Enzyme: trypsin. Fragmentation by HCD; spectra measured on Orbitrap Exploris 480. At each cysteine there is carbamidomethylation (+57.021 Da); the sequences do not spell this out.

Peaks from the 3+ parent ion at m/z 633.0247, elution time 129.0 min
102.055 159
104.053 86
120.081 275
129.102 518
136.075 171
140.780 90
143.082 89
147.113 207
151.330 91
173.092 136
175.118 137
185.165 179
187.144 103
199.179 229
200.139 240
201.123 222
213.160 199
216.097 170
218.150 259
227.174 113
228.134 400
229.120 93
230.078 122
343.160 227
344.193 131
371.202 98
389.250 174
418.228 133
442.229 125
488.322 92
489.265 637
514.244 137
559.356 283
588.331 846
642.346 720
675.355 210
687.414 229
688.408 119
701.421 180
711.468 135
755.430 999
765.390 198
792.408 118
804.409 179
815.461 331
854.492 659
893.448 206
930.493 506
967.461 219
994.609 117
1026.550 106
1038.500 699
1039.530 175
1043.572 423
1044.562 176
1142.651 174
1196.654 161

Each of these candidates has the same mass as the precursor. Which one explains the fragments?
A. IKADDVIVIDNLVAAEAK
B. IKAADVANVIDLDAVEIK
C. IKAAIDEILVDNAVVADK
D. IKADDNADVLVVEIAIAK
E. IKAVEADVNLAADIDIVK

Candidate A: IKADDVIVIDNLVAAEAK.

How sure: firm
Labelled peaks:
  102.055 imm E
  129.102 y1-H2O
  143.082 int. AA
  147.113 y1
  185.165 int. VI-CO
  200.139 y2-H2O
  201.123 y2-NH3
  213.160 int. VI
  218.150 y2
  228.134 int. NL
  229.120 int. ID
  230.078 int. DN
  343.160 int. IDN
  418.228 y4
  442.229 int. VIDN
  489.265 y5
  588.331 y6
  642.346 b6
  701.421 y7
  755.430 b7
  815.461 y8
  854.492 b8
  930.493 y9
  1026.550 y10-NH3
  1043.572 y10
  1142.651 y11
  1196.654 b11